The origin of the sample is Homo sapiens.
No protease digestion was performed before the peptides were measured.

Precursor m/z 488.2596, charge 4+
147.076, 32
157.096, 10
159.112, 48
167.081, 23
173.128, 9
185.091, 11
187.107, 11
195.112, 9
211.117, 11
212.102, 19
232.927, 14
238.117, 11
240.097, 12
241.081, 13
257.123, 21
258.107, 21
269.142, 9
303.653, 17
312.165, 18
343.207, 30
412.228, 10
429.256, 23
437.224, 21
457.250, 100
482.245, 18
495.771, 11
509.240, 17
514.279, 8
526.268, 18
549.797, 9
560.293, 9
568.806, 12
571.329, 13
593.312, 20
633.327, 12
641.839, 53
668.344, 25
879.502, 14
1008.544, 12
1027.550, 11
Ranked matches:
1. SVRNPNPSAPRELKEQQ [99%]
Mods: none
Theoretical neutral mass: 1949.0079 Da
Cleavages seen: 8 of 16
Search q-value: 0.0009
Species: Homo sapiens
Order taken from the database: S1-V2, P5-N6, P10-Q16
Assigned peaks: b4 at 457.250; y11++ at 641.839; a2 at 159.112; y1 at 147.076; b3 at 343.207; b6 at 668.344; internal PS-H2O at 167.081; a4 at 429.256; y2-NH3 at 258.107; y2-H2O at 257.123; y10++ at 593.312; internal NP at 212.102; internal RNPN at 482.245; y11-NH3++ at 633.327; internal PS at 185.091; b2 at 187.107; y8 at 1027.550; internal PS-CO at 157.096; internal SAPR at 412.228; b5-NH3++ at 269.142; y9++ at 549.797; y8++ at 514.279